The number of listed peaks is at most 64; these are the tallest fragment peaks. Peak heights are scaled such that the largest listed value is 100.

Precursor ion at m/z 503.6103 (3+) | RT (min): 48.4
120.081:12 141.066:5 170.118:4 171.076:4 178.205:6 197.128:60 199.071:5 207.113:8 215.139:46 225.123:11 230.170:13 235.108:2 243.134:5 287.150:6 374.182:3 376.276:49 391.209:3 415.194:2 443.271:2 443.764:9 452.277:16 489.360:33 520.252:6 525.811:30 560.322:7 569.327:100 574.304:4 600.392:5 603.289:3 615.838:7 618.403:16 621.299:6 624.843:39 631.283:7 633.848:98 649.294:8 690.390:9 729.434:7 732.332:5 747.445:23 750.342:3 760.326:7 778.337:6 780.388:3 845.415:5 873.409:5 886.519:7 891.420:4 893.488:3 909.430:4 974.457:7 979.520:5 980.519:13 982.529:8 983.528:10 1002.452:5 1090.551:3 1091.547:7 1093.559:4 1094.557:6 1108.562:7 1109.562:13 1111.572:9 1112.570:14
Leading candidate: ELESFREELK(+229.16)
Posterior probability: 0.99
Modified residues: a TMT 6/10/11-plex tag on K10 | Chemical formula: C64[13C]4H110N15[15N]O22 | Calculated mass: 1507.8085 Da | Cleavages seen: 9 of 9 | From protein: Alpha-2-macroglobulin receptor-associated protein (Lrpap1, P55302) | Position in protein: 276-285 | Observed mass: 1507.809 Da | Stretches of unproven order: none
Peak labels:
120.081 12 Imm-F
141.066 5 unassigned
170.118 4 unassigned
171.076 4 unassigned
178.205 6 unassigned
197.128 60 unassigned
199.071 5 unassigned
207.113 8 internal SF-CO
215.139 46 a2
225.123 11 b2-H2O
230.170 13 cleaved tag
235.108 2 internal SF
243.134 5 b2
287.150 6 unassigned
374.182 3 unassigned
376.276 49 y1
391.209 3 internal SFR
415.194 2 internal REE
443.271 2 y5-H2O++
443.764 9 y5-NH3++
452.277 16 y5++
489.360 33 y2
520.252 6 internal ESFR
525.811 30 y6++
560.322 7 y7-H2O++
569.327 100 y7++
574.304 4 unassigned
600.392 5 y3-H2O
603.289 3 unassigned
615.838 7 unassigned
618.403 16 y3
621.299 6 unassigned
624.843 39 y8-H2O++
631.283 7 unassigned
633.848 98 y8++
649.294 8 unassigned
690.390 9 y9++
729.434 7 y4-H2O
732.332 5 unassigned
747.445 23 y4
750.342 3 unassigned
760.326 7 unassigned
778.337 6 unassigned
780.388 3 unassigned
845.415 5 unassigned
873.409 5 b7-H2O
886.519 7 y5-NH3
891.420 4 b7
893.488 3 unassigned
909.430 4 unassigned
974.457 7 unassigned
979.520 5 unassigned
980.519 13 unassigned
982.529 8 unassigned
983.528 10 unassigned
1002.452 5 b8-H2O
1090.551 3 unassigned
1091.547 7 unassigned
1093.559 4 unassigned
1094.557 6 unassigned
1108.562 7 unassigned
1109.562 13 unassigned
1111.572 9 unassigned
1112.570 14 unassigned

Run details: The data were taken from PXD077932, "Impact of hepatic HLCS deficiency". Derived from Mus musculus. The sample: run type: fraction series; material: liver; genotype: Hlcs floxed; time: 24 h fasted; tmt mix: eGFP-injected control and iCre-injected Hlcs liver knockout; fraction: 7. The protease used was trypsin. Instrument: Orbitrap Fusion Lumos, HCD.